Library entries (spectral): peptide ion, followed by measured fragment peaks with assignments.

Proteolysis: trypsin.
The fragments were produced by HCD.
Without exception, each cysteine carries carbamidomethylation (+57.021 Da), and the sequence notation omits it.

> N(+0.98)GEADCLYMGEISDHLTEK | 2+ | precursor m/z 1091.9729
155.082   28
155.118   15
156.077   23
159.077   31 "internal GE-CO"
168.066   21
169.098   23
170.045   13
171.113   15
173.056   73 "b2"
173.092   12 "internal EA-CO"
178.134   22
179.049   15
183.077   22 "internal EA-H2O"
183.113   16 "internal IS-H2O"
185.056   17
186.077   15
187.072   76 "internal GE"
187.145   16 "internal LT-CO"
189.069   21 "internal MG"
197.129   31 "internal LT-H2O"
199.071   16
201.087   22 "internal EA"
201.123   15 "internal IS"
204.087   24
215.140   24 "internal LT"
219.113   26
223.156   41 "internal HL-CO"
225.099   31 "internal DH-CO"
228.114   17
236.067   12
238.082   19
246.128   61 "internal CL-CO"
249.160   12
251.151   58 "internal HL"
253.094   50 "internal DH"
256.093   45
258.109   24 "internal GEA"
258.145   32 "y2-H2O"
267.117   23 "internal YM-CO"
274.104   20 "a3"
274.122   31 "internal CL"
276.065   54 "internal DC"
276.156   20 "y2"
284.088   39 "b3-H2O"
290.162   15
295.112   15 "internal YM"
298.104   13
298.140   33
302.099   95 "b3"
309.120   15
318.112   31 "internal MGE"
322.115   42 "internal SDH-H2O"
327.131   21
340.126   60 "internal SDH"
347.102   28 "internal ADC"
355.125   26 "b4-H2O"
366.178   16 "internal DHL"
369.177   18
371.119   13
373.136   70 "b4"
377.203   84 "y3"
389.150   22 "internal DCL"
424.147   14
425.215   21
437.187   21 "internal CLY"
441.199   12
442.157   30
452.142   15
453.210   30 "internal ISDH"
470.153   41 "b5-H2O"
488.163   46 "b5"
490.288   29 "y4"
554.258   13
611.279   15
627.347   84 "y5"
630.182   17 "b6-H2O"
639.274   21
648.194   32 "b6"
670.268   12
724.362   15 "y6-H2O"
742.381   20 "y6"
743.265   12 "b7-H2O"
752.356   13
761.280   35 "b7"
770.316   16
829.406   57 "y7"
924.339   27 "b8"
933.376   12
942.493   33 "y8"
1033.324   13
1033.520   12
1046.464   12
1065.506   12
1071.538   15 "y9"
1082.961   13 "prec-H2O^2"
1110.542   13 "y10-H2O"
1128.555   100 "y10"
1259.597   71 "y11"
1422.659   63 "y12"
1535.745   16 "y13"
Confidence: 99%

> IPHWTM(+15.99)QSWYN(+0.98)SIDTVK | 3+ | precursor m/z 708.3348
147.113   18 "y1"
152.057   6
153.066   3
155.118   4
157.061   4
159.077   4
159.092   100 "imm(W)"
159.112   5
160.076   4
165.069   3
166.061   7
167.082   3
169.076   6
170.060   8
171.077   6
171.113   10
173.129   23 "internal SI-CO"
175.072   4 "internal N(+0.98)S-CO"
181.098   5
183.113   7 "internal SI-H2O"
183.149   5 "a2"
185.093   3
185.165   26
187.072   5
187.087   10
189.087   5 "internal DT-CO"
195.089   3
197.129   5
198.087   4 "internal QS-H2O"
199.072   9 "internal DT-H2O"
199.108   4
201.124   15 "internal SI"
203.067   5 "internal N(+0.98)S"
207.124   7 "internal PH-CO"
211.087   5
211.144   4 "b2"
213.160   9
216.099   3 "internal QS"
217.082   9 "internal DT"
228.113   4
229.119   7 "internal ID"
234.099   3
235.108   4
235.119   36 "internal PH"
241.129   4
246.124   7 "internal SW-CO"
246.182   9 "y2"
252.110   4
270.145   7
270.181   3
274.119   5 "internal SW"
279.098   3 "internal YN(+0.98)"
282.182   5
296.151   9 "internal HW-CO"
298.140   8 "internal N(+0.98)SI-H2O"
302.098   4
305.129   3
312.156   5
316.151   5 "internal N(+0.98)SI"
322.157   4
324.146   15 "internal HW"
330.193   9 "b3-H2O"
347.229   14 "y3"
348.204   10 "b3"
363.158   3
400.201   4
421.200   5 "internal PHW"
431.178   3 "internal N(+0.98)SID"
442.691   3
462.257   12 "y4"
470.734   5 "y8^2"
490.225   4 "b8-H2O^2"
499.232   4 "b8^2"
504.236   3
514.214   5
522.246   3 "internal PHWT"
532.226   4
552.314   13
575.341   7 "y5"
578.778   3
613.285   4
635.331   3 "b5"
662.373   15 "y6"
669.282   4 "internal PHWTM(+15.99)"
754.374   7 "a6"
759.391   4 "y7-H2O"
777.400   49 "y7"
782.368   5 "b6"
797.336   3 "internal PHWTM(+15.99)Q"
901.445   6
910.424   6 "b7"
922.454   3 "y8-H2O"
940.464   35 "y8"
979.447   7 "b8-H2O"
997.455   7 "b8"
1016.467   5
1126.542   6 "y9"
1183.538   3 "b9"
1184.540   3 "b9 M+1"
1202.535   11
Confidence: 99%